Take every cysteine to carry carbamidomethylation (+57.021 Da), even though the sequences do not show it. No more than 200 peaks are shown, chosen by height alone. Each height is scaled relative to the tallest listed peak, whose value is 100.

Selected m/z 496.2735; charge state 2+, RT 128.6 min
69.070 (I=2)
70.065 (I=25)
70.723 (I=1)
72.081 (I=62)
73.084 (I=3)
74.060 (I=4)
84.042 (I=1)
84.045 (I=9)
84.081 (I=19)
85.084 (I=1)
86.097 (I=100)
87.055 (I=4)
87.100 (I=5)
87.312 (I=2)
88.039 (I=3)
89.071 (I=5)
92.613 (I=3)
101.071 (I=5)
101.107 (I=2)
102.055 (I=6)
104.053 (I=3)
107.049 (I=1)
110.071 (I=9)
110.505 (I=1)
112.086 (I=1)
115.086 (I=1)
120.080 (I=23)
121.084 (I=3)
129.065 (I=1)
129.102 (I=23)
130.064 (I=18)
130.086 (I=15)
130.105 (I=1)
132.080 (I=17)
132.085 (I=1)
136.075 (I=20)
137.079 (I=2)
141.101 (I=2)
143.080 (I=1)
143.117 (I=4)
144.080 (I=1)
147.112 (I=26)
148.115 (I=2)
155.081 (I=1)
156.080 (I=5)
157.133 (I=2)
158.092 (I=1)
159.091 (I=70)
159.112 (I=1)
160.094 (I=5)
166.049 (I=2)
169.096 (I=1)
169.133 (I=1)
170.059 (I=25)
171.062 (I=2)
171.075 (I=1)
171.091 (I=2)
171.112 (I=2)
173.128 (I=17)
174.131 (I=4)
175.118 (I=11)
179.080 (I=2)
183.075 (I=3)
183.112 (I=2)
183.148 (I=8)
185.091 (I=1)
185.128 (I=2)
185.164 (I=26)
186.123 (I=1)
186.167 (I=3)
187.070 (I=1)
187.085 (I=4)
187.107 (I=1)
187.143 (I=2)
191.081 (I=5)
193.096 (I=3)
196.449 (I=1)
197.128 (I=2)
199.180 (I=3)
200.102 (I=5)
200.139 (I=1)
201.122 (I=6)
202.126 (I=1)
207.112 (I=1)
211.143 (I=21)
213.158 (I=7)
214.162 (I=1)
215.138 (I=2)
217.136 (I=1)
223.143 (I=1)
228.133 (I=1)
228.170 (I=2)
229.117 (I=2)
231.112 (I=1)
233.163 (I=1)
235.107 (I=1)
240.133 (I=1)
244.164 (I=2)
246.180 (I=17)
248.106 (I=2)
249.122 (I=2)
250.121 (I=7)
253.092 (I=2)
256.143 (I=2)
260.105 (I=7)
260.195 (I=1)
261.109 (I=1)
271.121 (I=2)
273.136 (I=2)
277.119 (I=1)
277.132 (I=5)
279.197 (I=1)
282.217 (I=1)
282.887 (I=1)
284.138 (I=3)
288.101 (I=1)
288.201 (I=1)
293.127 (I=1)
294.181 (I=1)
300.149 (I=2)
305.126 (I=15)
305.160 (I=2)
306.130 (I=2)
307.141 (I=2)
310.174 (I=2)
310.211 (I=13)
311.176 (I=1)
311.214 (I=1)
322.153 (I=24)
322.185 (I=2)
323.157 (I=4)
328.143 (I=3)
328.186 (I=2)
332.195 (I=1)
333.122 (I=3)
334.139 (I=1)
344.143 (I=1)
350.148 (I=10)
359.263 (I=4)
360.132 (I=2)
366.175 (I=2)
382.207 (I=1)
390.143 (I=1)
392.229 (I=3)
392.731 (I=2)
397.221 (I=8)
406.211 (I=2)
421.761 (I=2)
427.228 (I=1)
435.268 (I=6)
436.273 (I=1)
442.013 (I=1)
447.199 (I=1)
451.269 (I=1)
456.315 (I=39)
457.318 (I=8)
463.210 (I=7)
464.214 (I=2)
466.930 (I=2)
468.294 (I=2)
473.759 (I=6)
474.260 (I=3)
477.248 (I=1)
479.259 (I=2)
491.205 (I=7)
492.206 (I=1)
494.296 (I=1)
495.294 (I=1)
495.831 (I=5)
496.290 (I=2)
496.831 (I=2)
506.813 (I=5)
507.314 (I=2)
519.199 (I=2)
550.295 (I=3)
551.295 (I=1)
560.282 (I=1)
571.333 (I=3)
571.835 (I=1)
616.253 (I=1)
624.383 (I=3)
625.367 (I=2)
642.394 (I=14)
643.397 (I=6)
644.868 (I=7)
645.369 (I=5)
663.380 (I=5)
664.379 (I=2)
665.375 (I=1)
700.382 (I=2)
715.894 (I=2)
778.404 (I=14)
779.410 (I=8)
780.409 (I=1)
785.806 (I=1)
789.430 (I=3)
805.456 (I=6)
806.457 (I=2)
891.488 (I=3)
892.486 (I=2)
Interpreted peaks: 147.112 -> y1 +K, 246.180 -> y2 +V, 359.263 -> y3 +L, 456.315 -> y4 +P, 642.394 -> y5 +W, 805.456 -> y6 +Y, 350.148 -> b2 +WY, 129.102 -> y1-18, 130.086 -> y1-17, 228.170 -> y2-18, 625.367 -> y5-17, 322.153 -> a2, 183.148 -> int PL-28, 185.164 -> int LV-28, 211.143 -> int PL, 213.158 -> int LV, 256.143 -> int WP-28, 284.138 -> int WP, 310.211 -> int PLV, 397.221 -> int WPL, 447.199 -> int YWP, 496.290 -> int WPLV, 560.282 -> int YWPL, 70.065 -> imm(P), 72.081 -> imm(V), 84.081 -> imm(K-17), 86.097 -> imm(L/I), 101.107 -> imm(K), 136.075 -> imm(Y), 159.091 -> imm(W), 73.084 -> imm(V) 13C, 85.084 -> imm(K-17) 13C, 87.100 -> imm(L/I) 13C, 130.105 -> y1-18 13C, 137.079 -> imm(Y) 13C, 148.115 -> y1 13C, 160.094 -> imm(W) 13C, 186.167 -> int LV-28 13C, 214.162 -> int LV 13C, 311.214 -> int PLV 13C, 323.157 -> a2 13C, 457.318 -> y4 13C, 643.397 -> y5 13C, 806.457 -> y6 13C
Putative IDs:
  WYWPLVK: 99%
Calculated monoisotopic mass: 990.5327 Da; Precursor error: -0.3 ppm; Backbone bonds with an ion: 6 of 6; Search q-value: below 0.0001; From protein: Nuclear GTPase SLIP-GC-like (LOC115575308, A0A671Y207); Stretches of unproven order: none

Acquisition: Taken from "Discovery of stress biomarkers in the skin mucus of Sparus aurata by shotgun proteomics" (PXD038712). Biological source: Sparus aurata. The protease used was trypsin. The data come from Q Exactive.